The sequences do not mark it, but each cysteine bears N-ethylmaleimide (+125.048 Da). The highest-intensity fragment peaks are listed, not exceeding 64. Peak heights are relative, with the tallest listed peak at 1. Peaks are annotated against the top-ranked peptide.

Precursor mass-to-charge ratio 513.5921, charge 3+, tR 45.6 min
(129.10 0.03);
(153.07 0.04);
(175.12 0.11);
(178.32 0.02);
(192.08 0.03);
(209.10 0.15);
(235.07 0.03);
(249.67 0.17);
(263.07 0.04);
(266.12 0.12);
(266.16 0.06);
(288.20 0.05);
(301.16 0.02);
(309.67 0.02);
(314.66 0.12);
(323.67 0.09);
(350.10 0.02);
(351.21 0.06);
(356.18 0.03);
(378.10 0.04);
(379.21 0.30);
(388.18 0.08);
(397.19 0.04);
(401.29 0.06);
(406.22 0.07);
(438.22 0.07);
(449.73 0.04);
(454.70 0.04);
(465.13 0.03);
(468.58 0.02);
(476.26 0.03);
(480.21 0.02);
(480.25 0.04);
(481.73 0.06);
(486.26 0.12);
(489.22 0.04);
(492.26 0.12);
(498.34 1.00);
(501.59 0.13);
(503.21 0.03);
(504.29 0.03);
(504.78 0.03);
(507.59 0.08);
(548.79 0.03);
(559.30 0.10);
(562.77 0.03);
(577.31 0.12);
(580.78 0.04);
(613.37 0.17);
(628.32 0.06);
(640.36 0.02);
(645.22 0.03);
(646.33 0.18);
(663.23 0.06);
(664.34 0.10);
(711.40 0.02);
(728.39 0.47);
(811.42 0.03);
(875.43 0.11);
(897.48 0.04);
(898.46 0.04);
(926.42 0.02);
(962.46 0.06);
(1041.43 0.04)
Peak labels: 175.12 = y1 | 209.10 = b2 | 235.07 = int(SM[+15.9949]) | 249.67 = y4^2 | 263.07 = int(M[+15.9949]D) | 266.12 = b3 | 288.20 = y2 | 323.67 = b7-H2O^2 | 350.10 = int(SM[+15.9949]D) | 351.21 = a4 | 356.18 = y6-NH3^2 | 378.10 = int(M[+15.9949]DD) | 379.21 = b4 | 397.19 = b8-H2O^2 | 401.29 = y3 | 406.22 = y7-CH4SO^2 | 438.22 = y7^2 | 449.73 = y8-CH4SO^2 | 454.70 = b9-H2O^2 | 465.13 = int(SM[+15.9949]DD) | 476.26 = b5 | 481.73 = y8^2 | 492.26 = precursor-CH4SO^3 | 498.34 = y4 | 507.59 = precursor-H2O^3 | 548.79 = y10-CH4SO^2 | 559.30 = b6-H2O | 577.31 = b6 | 580.78 = y10^2 | 613.37 = y5 | 628.32 = y11-H2O^2 | 646.33 = b7-H2O | 663.23 = int(PTSM[+15.9949]DD) | 664.34 = b7 | 728.39 = y6 | 875.43 = y7 | 898.46 = y8-CH4SO | 962.46 = y8 | 1041.43 = b10
Peptide candidates:
- AHGLPTSM[+15.9949]DDPLIR: 99%
Mods: oxidation on M8 | Molecular formula: C65H107N19O22S | Precursor mass error: -0.9 ppm | Explained intensity: 80% | Order taken from the database: A1-H2

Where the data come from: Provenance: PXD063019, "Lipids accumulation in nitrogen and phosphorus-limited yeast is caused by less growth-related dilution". Organisms in this study: Yarrowia lipolytica and Rhodotorula toruloides. The enzyme used for digestion was trypsin. Ions fragmented via HCD.